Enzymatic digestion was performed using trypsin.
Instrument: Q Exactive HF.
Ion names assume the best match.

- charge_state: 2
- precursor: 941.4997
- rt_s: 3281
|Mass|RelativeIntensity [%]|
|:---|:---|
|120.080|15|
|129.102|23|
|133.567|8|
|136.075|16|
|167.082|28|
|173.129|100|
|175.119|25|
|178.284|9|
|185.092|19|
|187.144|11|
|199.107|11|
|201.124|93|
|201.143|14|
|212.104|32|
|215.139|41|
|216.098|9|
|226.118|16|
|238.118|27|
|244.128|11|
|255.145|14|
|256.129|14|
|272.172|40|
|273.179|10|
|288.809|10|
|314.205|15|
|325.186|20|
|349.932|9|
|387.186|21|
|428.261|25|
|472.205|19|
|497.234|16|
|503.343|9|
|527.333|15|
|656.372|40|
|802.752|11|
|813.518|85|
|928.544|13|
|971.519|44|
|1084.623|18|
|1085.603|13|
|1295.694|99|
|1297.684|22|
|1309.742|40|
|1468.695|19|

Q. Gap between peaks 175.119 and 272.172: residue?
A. The peaks are 97.053 apart, matching proline (P) with residue mass 97.053.

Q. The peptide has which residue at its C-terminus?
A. Arginine, i.e. R.

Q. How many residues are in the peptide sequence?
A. The peptide has 18 residues.

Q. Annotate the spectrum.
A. 175.119: y(1) +R; 272.172: y(2) +P; 428.261: y(4) +GV; 527.333: y(5) +V; 656.372: y(6) +E; 971.519: y(9) +SLD; 1295.694: y(12) +PNL; 201.124: b(2) +TV; 314.205: b(3) +I; 255.145: y(2)-NH3; 173.129: a(2); 187.144: IT-CO internal; 212.104: PN internal; 215.139: IT internal; 325.186: PNL internal; 387.186: ITGD internal

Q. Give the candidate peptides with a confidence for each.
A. TVITGDPNLSLDEVGVPR
Certainty: 99%

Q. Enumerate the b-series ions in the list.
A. b2 and b3.

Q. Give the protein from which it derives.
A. DNA-directed RNA polymerase subunit (Aud_008098, A0A8E0QZK0, Aspergillus udagawae), residues 366 to 383; it is shared, with other genes numbering 6.

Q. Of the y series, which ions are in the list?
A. y1, y2, y4, y5, y6, y9 and y12.